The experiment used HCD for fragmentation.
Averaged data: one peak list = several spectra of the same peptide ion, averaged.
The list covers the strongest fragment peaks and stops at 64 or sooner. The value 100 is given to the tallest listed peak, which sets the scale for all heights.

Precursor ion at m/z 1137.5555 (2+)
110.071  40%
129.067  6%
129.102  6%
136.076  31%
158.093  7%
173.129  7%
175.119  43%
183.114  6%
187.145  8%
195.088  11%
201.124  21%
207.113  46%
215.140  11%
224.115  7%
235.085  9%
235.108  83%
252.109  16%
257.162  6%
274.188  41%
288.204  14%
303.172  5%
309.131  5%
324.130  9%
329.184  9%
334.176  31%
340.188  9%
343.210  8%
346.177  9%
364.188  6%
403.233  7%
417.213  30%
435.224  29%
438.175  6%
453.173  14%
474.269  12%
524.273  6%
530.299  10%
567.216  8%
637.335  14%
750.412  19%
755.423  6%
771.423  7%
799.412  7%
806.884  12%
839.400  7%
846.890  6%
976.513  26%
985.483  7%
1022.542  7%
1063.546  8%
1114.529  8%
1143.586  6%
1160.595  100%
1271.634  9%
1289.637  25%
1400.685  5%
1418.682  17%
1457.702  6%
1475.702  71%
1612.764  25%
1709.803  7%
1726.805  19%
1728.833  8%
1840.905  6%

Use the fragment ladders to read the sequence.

For precursor m/z 1137.5555 and charge 2+: neutral mass 2273.096 Da.

y-ion series, C-terminus onward, starting at 19.018 (water plus a proton):
y1 175.119: +156.101 = R
y2 274.188: +99.069 = V
y3 403.233: +129.045 = E
y4 474.269: +71.036 = A
y5 637.335: +163.066 = Y
y6 750.412: +113.077 = L/I
y8 976.513: +226.101 = a gap that could be E + P
y9 1063.546: +87.033 = S
y10 1160.595: +97.049 = P
y11 1289.637: +129.042 = E
y12 1418.682: +129.045 = E
y13 1475.702: +57.020 = G
y14 1612.764: +137.062 = H
y15 1726.805: +114.041 = N
From the last y ion up to MH+: 547.30 = an unassigned stretch

Here is the b series, read from the N-terminus and starting from a proton (1.007):
b2 235.108: +234.101 = a gap that could be A + Y, or F + S, or H + P
b3 334.176: +99.068 = V
b4 435.224: +101.048 = T
b? 799.412: +364.188 = an unassigned stretch
b? 985.483: +186.071 = a gap that could be W, or A + D, or E + G

From b 435.224, y 1726.805 and the neutral mass: 113.08 = L/I

Reading, N- to C-terminus: [234.101 Da]VTLNHGEEPS[226.101 Da]LYAEVR (unresolved stretches are given as masses). Any L could be I.

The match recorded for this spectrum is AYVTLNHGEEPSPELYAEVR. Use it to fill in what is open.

234.101 = AY (calculated 234.100)
226.101 = PE (calculated 226.095)
Whole peptide: calculated 2273.096 Da, measured 2273.096.

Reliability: almost certain
Peaks accounted for:
imm. H: 110.071
imm. Y: 136.076
y1-NH3: 158.093
VT-CO internal: 173.129
y1: 175.119
VT-H2O internal: 183.114
TL-CO internal: 187.145
HG internal: 195.088
VT internal: 201.124
a2: 207.113
TL internal: 215.140
NH-CO internal: 224.115
b2: 235.108
NH internal: 252.109
y2-NH3: 257.162
y2: 274.188
NHG internal: 309.131
HGE internal: 324.130
TLN internal: 329.184
b3: 334.176
PEL internal: 340.188
YVT-H2O internal: 346.177
YVT internal: 364.188
y3: 403.233
b4-H2O: 417.213
b4: 435.224
NHGE internal: 438.175
HGEE internal: 453.173
y4: 474.269
PSPEL internal: 524.273
b5-H2O: 530.299
y5: 637.335
y6: 750.412
a7: 771.423
b7: 799.412
y14++: 806.884
b8-NH3: 839.400
y8: 976.513
b9: 985.483
y9: 1063.546
y10: 1160.595
y11-H2O: 1271.634
y11: 1289.637
y12: 1418.682
y13-H2O: 1457.702
y13: 1475.702
y14: 1612.764
y15: 1726.805